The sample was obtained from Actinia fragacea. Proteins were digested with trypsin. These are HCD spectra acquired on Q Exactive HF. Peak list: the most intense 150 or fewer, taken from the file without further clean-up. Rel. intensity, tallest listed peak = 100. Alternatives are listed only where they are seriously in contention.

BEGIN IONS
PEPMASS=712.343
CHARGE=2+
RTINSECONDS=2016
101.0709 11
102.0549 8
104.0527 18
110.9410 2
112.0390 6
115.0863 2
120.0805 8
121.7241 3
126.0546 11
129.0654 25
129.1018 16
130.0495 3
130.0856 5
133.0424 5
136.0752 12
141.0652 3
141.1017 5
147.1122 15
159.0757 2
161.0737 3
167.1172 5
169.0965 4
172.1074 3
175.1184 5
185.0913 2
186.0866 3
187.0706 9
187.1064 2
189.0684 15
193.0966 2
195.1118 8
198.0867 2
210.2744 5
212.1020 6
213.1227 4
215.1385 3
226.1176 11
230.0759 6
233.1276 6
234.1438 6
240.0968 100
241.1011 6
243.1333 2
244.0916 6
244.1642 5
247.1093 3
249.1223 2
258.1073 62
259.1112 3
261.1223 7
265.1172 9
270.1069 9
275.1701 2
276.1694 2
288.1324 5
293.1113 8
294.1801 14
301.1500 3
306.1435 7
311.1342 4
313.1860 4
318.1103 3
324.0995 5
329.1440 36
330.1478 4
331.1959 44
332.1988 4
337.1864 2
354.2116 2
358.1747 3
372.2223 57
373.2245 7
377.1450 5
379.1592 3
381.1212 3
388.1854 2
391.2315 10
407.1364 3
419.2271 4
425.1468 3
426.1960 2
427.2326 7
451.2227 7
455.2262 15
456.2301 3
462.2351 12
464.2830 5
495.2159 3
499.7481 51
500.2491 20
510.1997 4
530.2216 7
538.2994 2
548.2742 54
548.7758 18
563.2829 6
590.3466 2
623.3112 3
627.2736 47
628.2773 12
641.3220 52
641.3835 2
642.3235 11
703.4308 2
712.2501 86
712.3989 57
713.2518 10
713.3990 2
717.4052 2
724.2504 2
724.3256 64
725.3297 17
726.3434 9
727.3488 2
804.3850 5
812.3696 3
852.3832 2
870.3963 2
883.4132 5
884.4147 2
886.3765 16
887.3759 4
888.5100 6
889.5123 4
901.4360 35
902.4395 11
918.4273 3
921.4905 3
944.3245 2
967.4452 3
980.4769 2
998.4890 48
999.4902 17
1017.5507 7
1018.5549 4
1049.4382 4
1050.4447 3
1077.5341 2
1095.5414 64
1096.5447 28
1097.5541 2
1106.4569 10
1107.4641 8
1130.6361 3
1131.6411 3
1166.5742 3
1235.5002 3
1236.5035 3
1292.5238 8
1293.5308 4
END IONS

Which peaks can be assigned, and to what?
147.1122 y1 +K, 275.1701 y2 +Q, 372.2223 y3 +P, 641.3220 y6 +PGD, 804.3850 y7 +Y, 901.4360 y8 +P, 451.2227 y8++, 998.4890 y9 +P, 499.7481 y9++, 1095.5414 y10 +P, 548.2742 y10++, 1166.5742 y11 +A, 130.0495 b1 +(ac)-S, 258.1073 b2 +Q, 329.1440 b3 +A, 426.1960 b4 +P, 129.1018 y1-H2O, 130.0856 y1-NH3, 354.2116 y3-H2O, 623.3112 y6-H2O, 980.4769 y9-H2O, 1077.5341 y10-H2O, 240.0968 b2-H2O, 311.1342 b3-H2O, 102.0549 a1, 301.1500 a3, 141.1017 internal-AP-CO, 167.1172 internal-PP-CO, 169.0965 internal-AP, 195.1118 internal-PP, 226.1176 internal-PQ, 233.1276 internal-PY-CO, 261.1223 internal-PY, 270.1069 internal-PGD, 358.1747 internal-PPY, 455.2262 internal-PPPY, 495.2159 internal-PGDPQ, 530.2216 internal-PYPGD, 627.2736 internal-PPYPGD, 101.0709 imm. Q, 136.0752 imm. Y, 241.1011 b2-H2O 13C, 259.1112 b2 13C, 330.1478 b3 13C, 373.2245 y3 13C, 456.2301 internal-PPPY 13C, 500.2491 y9++ 13C, 548.7758 y10++ 13C, 628.2773 internal-PPYPGD 13C, 642.3235 y6 13C, 902.4395 y8 13C, 999.4902 y9 13C, 1096.5447 y10 13C, 1097.5541 y10 13C2

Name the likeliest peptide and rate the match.
* (ac)-SQAPPPYPGDPQK (very high, 99%)

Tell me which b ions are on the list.
b1, b2, b3 and b4.

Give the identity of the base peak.
m/z 240.0968, ion b2-H2O, the first 2 residues (SQ), charge 1+ after loss of water.

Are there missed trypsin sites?
No missed sites.

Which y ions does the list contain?
y1, y2, y3, y6, y7, y8, y9, y10 and y11.